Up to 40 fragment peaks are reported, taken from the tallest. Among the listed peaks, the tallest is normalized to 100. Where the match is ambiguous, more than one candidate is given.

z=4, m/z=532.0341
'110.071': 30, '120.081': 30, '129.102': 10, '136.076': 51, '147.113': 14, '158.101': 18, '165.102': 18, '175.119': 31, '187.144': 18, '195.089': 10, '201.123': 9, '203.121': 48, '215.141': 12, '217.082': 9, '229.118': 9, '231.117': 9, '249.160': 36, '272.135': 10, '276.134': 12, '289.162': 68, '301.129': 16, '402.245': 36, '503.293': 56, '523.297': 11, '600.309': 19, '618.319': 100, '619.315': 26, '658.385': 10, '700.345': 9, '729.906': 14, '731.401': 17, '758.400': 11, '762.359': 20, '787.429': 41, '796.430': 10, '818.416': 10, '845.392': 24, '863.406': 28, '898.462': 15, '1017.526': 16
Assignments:
147.113: y1
796.430: y7
729.906: y14²⁺
231.117: b2
129.102: y1-H2O
203.121: a2
110.071: imm. H
Call: MVELGHPAVGPIQAHQEALK
Match confidence: tentative
Next best: -
Observed mass: 2124.107 Da
Another precursor seems to contribute: YLYHGQTLDTLGGR [z=3] - y1 175.119, y3 289.162, y4 402.245, y5 503.293, y6 618.319, y7 731.401, b6 762.359, b7 863.406, y10 1017.526

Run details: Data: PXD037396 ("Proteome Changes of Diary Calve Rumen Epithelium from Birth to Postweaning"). Species: Bos taurus. The protease used was trypsin. For these measurements the instrument was Q Exactive HF and fragmentation was done by HCD.